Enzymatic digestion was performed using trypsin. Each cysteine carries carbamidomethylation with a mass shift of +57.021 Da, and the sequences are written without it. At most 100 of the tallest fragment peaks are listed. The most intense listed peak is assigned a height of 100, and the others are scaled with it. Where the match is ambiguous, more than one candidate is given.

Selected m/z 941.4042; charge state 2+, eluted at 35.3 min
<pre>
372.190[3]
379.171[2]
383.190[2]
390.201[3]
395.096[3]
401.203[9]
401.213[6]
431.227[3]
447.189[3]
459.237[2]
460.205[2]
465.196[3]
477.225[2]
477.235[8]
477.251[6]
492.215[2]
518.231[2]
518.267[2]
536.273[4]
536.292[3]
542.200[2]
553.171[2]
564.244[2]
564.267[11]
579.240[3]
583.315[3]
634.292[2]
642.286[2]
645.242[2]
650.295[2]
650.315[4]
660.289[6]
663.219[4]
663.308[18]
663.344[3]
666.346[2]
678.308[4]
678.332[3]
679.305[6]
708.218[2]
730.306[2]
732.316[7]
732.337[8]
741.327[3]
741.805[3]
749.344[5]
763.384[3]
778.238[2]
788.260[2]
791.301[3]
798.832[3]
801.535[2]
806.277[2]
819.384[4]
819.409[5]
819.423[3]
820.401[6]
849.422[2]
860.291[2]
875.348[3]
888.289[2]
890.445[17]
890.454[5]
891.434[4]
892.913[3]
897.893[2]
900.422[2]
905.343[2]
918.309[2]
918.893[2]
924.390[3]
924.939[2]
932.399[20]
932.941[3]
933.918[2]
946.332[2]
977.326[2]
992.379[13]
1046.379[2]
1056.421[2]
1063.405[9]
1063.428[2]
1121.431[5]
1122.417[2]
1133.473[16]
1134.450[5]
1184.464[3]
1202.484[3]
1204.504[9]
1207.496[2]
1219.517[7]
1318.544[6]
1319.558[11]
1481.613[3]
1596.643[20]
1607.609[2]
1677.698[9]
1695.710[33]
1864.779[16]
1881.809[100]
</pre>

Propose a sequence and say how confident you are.
SVVDYNAY[Phospho]AGVWSQDK
Assignment confidence: 0.99
Next best: none in contention

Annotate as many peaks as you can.
y3 +QDK 390.201, y4 +S 477.235, y5 +W 663.308, y7 +GV 819.409, y8 +A 890.445, y9 +Y[Phospho] 1133.473, y10 +A 1204.504, y11 +N 1318.544, y12 +Y 1481.613, y13 +D 1596.643, y13 2+ 798.832, y14 +V 1695.710, y15 2+ +V 897.893, b4 401.203, b5 +Y 564.267, b6 +N 678.308, b7 +A 749.344, b8 +Y[Phospho] 992.379, b9 +A 1063.405, b11 +GV 1219.517, y3-H2O 372.190, y4-NH3 460.205, y14-H2O 1677.698, b4-H2O 383.190, b6-H2O 660.289, b7-NH3 732.316, b9-NH3 1046.379, b11-NH3 1202.484, a5 536.273, a6 650.315, parent-H2O 2+ 932.399, parent 1881.809

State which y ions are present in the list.
y3, y4, y5, y7, y8, y9, y10, y11, y12, y13, y14 and y15.

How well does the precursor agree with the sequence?
The calculated value is m/z 941.4064, and the resulting error is -2.3 ppm.